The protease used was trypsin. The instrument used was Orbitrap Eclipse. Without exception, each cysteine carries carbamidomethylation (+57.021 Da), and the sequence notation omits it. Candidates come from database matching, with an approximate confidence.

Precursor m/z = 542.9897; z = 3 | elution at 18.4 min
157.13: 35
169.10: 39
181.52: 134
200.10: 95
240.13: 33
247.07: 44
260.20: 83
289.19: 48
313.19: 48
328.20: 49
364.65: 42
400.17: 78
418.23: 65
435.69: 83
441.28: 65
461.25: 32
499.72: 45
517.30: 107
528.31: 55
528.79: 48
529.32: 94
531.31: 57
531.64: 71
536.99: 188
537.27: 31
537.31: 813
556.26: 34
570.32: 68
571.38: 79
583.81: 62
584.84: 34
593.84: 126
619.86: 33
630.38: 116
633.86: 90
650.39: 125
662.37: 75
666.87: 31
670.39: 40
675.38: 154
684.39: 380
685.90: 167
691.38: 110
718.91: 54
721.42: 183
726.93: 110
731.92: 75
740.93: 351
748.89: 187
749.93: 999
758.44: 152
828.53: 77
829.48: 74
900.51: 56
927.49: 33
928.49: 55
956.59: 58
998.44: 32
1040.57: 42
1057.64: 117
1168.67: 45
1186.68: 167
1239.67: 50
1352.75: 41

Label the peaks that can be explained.
260.20 is y2 +IK; 571.38 is y5 +PLT; 828.53 is y7 +TR; 956.59 is y8 +Q; 1057.64 is y9 +T; 529.32 is y9(2+); 1186.68 is y10 +E; 593.84 is y10(2+); 650.39 is y11(2+) +I; 685.90 is y12(2+) +A; 721.42 is y13(2+) +A; 749.93 is y14(2+) +G; 328.20 is b4; 441.28 is b5 +I; 570.32 is b6 +E; 528.79 is b10(2+); 633.86 is b12(2+) +PL; 684.39 is b13(2+) +T; 740.93 is b14(2+) +I; 1168.67 is y10-H2O; 584.84 is y10-H2O(2+); 169.10 is b2-NH3; 240.13 is b3-NH3; 675.38 is b13-H2O(2+); 731.92 is b14-H2O(2+); 536.99 is precursor-H2O(3+); 537.31 is precursor-NH3(3+); 200.10 is int. GAA; 313.19 is int. GAAI

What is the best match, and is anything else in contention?
  KGAAIETQTRPLTIK	99%

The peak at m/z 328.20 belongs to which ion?
m/z 328.20: b4, the first 4 residues (KGAA), charge 1+.

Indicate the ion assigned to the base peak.
Peak at m/z 749.93, assigned y14(2+): the last 14 residues (GAAIETQTRPLTIK), charge 2+.

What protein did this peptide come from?
Uncharacterized protein (CHLRE_01g025400v5, A0A2K3E6E5), residues 1045 to 1059.